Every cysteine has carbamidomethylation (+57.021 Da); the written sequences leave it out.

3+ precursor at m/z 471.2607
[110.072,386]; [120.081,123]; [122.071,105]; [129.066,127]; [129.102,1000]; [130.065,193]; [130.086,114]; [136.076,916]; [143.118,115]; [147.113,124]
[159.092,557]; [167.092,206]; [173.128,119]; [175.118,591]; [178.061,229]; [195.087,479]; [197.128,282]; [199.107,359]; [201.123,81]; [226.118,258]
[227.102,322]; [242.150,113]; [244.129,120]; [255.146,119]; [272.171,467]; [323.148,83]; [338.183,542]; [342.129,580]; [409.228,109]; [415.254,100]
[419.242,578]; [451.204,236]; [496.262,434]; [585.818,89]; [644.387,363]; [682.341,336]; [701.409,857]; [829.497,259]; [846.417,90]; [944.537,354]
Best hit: AGLPEDKGPKPFR - 99%
Matched intensity: 33%; Stretches of unproven order: A1-G2, P4-E5, P9-K10, P11-F12
Peak labels: imm. F (120.081) | b2 (129.066) | y1 (175.118) | b3 (242.150) | internal-PED (342.129) | y7^2+ (415.254) | y3 (419.242) | y10^2+ (585.818) | y5 (644.387) | y6 (701.409) | y7 (829.497) | y8 (944.537)

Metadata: Species: Homo sapiens. The proteins had been digested by trypsin. Fragmented using HCD.